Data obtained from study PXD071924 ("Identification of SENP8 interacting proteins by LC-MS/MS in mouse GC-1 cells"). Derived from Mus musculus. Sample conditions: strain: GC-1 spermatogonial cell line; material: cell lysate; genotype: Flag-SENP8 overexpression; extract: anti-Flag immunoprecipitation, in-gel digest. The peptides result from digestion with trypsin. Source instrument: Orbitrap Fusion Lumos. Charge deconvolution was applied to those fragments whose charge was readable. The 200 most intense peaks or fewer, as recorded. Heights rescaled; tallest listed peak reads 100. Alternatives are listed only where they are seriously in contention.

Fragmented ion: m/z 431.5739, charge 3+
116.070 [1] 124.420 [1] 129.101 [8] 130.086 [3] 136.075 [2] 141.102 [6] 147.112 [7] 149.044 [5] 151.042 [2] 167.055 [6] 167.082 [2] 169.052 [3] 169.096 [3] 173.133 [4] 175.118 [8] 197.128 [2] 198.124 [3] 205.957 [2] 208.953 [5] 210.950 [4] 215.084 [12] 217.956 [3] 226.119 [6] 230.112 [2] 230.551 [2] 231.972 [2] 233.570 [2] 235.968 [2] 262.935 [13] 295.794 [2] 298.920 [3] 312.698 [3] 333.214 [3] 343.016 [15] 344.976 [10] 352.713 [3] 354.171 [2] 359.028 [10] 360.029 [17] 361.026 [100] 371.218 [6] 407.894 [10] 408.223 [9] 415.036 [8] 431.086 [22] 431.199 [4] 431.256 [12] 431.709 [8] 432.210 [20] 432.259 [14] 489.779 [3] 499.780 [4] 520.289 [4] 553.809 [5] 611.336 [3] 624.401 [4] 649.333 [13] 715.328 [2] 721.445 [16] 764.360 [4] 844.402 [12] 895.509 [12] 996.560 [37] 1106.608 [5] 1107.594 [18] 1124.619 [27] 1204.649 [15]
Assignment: APQTSSPPPVRR
Confidence: 0.99
PTMs: none
Error: +0.1 ppm
Matched intensity: 30%
Bonds covered: 7 of 11
Fragment matches: 175.12 (y_1), 624.40 (y_5), 312.70 (y_5++), 721.45 (y_6), 895.51 (y_8), 996.56 (y_9), 1124.62 (y_10), 611.34 (y_11++), 407.89 (y_11+++), 169.10 (b_2), 352.71 (y_6-NH3++), 489.78 (y_9-H2O++), 1106.61 (y_10-H2O), 1107.59 (y_10-NH3), 553.81 (y_10-H2O++), 1204.65 (y_11-NH3), 141.10 (a_2)